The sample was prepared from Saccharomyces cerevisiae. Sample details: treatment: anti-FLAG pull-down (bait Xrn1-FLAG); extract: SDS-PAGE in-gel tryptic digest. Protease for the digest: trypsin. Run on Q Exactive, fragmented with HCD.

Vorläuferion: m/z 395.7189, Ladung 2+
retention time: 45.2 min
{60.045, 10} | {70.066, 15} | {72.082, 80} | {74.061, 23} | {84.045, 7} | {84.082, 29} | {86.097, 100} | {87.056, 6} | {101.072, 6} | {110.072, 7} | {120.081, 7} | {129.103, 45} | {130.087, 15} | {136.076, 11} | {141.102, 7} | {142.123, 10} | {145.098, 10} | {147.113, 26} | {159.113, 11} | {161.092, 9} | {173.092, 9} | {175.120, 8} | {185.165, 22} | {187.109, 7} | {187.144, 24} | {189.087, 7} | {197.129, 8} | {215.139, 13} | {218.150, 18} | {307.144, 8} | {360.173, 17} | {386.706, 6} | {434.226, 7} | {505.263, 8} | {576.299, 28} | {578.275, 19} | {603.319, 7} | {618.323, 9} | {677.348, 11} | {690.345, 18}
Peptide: LTVNESK - 40%; or LVTGSADK - 20%; or other - 40%
The fragments do not clearly separate these candidates.
Observed mass: 789.423 Da
Peak labels (first sequence): 60.045 [imm. S], 72.082 [imm. V], 74.061 [imm. T], 84.045 [imm. E-H2O], 84.082 [imm. K-NH3], 86.097 [imm. L/I], 87.056 [imm. N], 129.103 [y1-H2O], 130.087 [y1-NH3], 147.113 [y1], 187.144 [a2], 197.129 [b2-H2O], 215.139 [b2], 386.706 [precursor-H2O++], 576.299 [y5], 677.348 [y6]